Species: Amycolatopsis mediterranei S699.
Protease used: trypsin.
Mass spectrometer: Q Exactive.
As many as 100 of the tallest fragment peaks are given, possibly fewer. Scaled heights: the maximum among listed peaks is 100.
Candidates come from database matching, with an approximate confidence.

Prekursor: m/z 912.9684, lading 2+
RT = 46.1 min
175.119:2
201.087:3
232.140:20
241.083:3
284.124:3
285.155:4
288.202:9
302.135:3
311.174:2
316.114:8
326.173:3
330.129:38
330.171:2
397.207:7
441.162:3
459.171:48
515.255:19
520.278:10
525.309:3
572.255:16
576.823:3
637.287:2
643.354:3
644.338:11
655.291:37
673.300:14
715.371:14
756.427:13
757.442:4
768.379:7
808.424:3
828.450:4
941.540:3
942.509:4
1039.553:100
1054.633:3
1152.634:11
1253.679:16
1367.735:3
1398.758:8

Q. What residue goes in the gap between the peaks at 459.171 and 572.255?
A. Observed 113.084, residue mass 113.084, matched to leucine or isoleucine (L/I).

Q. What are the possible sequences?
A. (+42.01)-TDAELTIPADLKPADGR
Confidence: almost certain, 99%

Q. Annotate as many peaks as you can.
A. 175.119 -> y1; 201.087 -> internal-AE; 232.140 -> y2; 241.083 -> b2-H2O; 284.124 -> internal-PAD; 302.135 -> a3; 316.114 -> internal-DAE; 330.129 -> b3; 397.207 -> internal-IPAD; 441.162 -> b4-H2O; 459.171 -> b4; 515.255 -> y5; 520.278 -> y10++; 572.255 -> b5; 576.823 -> y11++; 643.354 -> y6; 655.291 -> b6-H2O; 673.300 -> b6; 756.427 -> y7; 768.379 -> b7-H2O; 942.509 -> y9; 1039.553 -> y10; 1152.634 -> y11; 1253.679 -> y12
Further peaks fit a co-eluting peptide: AAAAAAGTDALLIAPGSDLR, 2+, precursor 912.99. Ions: 285.155 -> b4; 288.202 -> y2; 644.338 -> y6; 715.371 -> y7; 941.540 -> y9; 1398.758 -> y14